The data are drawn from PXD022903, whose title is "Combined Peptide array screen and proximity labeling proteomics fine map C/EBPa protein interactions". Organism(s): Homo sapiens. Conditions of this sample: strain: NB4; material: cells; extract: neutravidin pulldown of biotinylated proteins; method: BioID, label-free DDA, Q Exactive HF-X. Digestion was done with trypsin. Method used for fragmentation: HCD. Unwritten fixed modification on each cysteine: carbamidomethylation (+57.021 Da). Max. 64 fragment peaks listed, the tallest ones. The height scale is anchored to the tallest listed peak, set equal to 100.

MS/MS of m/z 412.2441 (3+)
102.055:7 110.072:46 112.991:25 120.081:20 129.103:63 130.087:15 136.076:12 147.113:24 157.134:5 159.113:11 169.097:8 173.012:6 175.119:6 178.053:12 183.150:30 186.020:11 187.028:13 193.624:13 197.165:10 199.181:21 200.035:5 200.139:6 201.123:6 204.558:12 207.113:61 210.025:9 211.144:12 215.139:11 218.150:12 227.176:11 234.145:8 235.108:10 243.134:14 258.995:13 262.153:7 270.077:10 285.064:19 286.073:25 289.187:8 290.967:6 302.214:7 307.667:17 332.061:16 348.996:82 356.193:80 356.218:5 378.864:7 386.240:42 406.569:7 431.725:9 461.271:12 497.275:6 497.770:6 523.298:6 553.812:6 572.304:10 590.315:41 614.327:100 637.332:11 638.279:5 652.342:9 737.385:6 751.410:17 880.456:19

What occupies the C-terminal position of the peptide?
K (lysine).

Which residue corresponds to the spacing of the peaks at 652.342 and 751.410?
The step is 99.068; valine (V) has residue mass 99.068 and matches it.

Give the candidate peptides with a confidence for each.
KLLEVEHPAAK
Confidence in the match: almost certain, 99%
Next best: none in contention

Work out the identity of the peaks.
y1 147.113; y2 218.150; y3 289.187; y4 386.240; y4++ 193.624; y5 523.298; y5++ 262.153; y6 652.342; y7 751.410; y8 880.456; y9++ 497.275; y10++ 553.812; y1-H2O 129.103; y1-NH3 130.087; y2-H2O 200.139; y2-NH3 201.123; y8-H2O++ 431.725; b4-NH3++ 234.145; precursor-NH3+++ 406.569; int. LLE 356.218; imm E 102.055; imm H 110.072

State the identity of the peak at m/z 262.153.
The peak at m/z 262.153 is the ion y5++, which here means the last 5 residues (HPAAK), charge 2+.

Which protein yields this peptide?
T-complex protein 1 subunit alpha (TCP1, P17987), residues 63 to 73.